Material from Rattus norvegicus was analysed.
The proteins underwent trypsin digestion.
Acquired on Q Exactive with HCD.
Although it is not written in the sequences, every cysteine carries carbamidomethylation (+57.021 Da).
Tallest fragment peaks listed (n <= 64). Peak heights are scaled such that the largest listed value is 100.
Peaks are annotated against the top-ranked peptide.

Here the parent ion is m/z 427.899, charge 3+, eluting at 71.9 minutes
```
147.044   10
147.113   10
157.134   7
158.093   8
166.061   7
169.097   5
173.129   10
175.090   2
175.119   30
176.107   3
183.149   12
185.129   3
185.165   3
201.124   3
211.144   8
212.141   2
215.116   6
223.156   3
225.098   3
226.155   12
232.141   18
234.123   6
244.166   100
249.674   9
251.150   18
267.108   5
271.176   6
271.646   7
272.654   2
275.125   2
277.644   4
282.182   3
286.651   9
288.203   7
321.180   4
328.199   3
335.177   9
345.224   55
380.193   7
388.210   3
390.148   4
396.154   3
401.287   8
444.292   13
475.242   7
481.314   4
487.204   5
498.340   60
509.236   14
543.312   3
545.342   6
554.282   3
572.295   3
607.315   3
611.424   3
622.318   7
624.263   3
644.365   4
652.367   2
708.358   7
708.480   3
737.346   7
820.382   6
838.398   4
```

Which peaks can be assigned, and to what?
175.119 is y1; 232.141 is y2; 345.224 is y3; 444.292 is y4; 545.342 is y5; 251.150 is b2; 380.193 is b3; 509.236 is b4; 622.318 is b5; 737.346 is b6; 838.398 is b7; 554.282 is b10(2+); 158.093 is y1-NH3; 215.116 is y2-NH3; 328.199 is y3-NH3; 820.382 is b7-H2O; 223.156 is a2; 396.154 is int. HEE; 487.204 is int. EELD

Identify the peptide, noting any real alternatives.
IHEELDTVIGR, high
Looks chimeric with: IHHSPPLPILR/3 at m/z 427.26, with 288.203 is y2; 388.210 is b3; 401.287 is y3; 475.242 is b4; 498.340 is y4; 572.295 is b5; 611.424 is y5; 708.480 is y6